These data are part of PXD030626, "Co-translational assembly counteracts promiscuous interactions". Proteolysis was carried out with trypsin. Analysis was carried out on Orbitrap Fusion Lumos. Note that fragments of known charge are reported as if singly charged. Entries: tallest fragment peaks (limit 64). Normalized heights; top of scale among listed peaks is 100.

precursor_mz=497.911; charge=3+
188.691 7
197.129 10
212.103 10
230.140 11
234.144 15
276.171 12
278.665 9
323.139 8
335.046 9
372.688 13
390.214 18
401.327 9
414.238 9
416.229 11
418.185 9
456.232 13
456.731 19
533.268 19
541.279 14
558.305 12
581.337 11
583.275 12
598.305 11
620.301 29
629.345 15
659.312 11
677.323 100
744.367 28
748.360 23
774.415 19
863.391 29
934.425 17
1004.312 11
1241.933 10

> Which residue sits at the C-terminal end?
Lysine, written K.

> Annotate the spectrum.
234.14 [y2 +SK] | 533.27 [y5 +NNA] | 620.30 [y6 +S] | 677.32 [y7 +G] | 748.36 [y8 +A] | 863.39 [y9 +D] | 934.43 [y10 +A] | 276.17 [b2 +FK] | 390.21 [b3 +N] | 558.31 [b5 +PA] | 629.35 [b6 +A] | 744.37 [b7 +D] | 372.69 [b7^2] | 659.31 [y7-H2O] | 541.28 [b5-NH3] | 212.10 [internal NP]

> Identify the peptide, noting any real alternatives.
FKNPAADAGSNNASK
Probability: 99%
Other contenders: none close

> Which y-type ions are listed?
y2, y5, y6, y7, y8, y9 and y10.